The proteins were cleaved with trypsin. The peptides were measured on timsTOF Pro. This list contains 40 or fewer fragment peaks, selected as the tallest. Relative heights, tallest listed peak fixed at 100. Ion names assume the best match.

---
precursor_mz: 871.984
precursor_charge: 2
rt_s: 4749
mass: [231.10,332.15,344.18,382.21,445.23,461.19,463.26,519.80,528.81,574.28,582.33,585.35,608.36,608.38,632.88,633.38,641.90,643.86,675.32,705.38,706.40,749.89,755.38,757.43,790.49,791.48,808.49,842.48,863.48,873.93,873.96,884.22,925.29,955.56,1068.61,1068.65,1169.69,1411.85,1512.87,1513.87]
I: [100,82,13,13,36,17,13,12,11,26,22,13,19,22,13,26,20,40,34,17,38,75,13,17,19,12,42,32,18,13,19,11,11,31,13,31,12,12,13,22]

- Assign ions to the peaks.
  231.10 is y2, 332.15 is y3, 461.19 is y4, 574.28 is y5, 675.32 is y6, 608.38 is b6, 808.49 is b8, 955.56 is b9, 1068.65 is b10, 1169.69 is b11, 1512.87 is b14, 790.49 is b8-H2O, 791.48 is b8-NH3, 863.48 is prec-NH3^2, 344.18 is int. TIE, 382.21 is int. PVGQ, 445.23 is int. TIET, 582.33 is int. PVGQTV, 1513.87 is b14 isotope

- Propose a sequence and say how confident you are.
  * LLPVGQTVFITIETPD: 99%

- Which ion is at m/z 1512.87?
  The ion b14 gives the peak at m/z 1512.87; it corresponds to the first 14 residues (LLPVGQTVFITIET), charge 1+.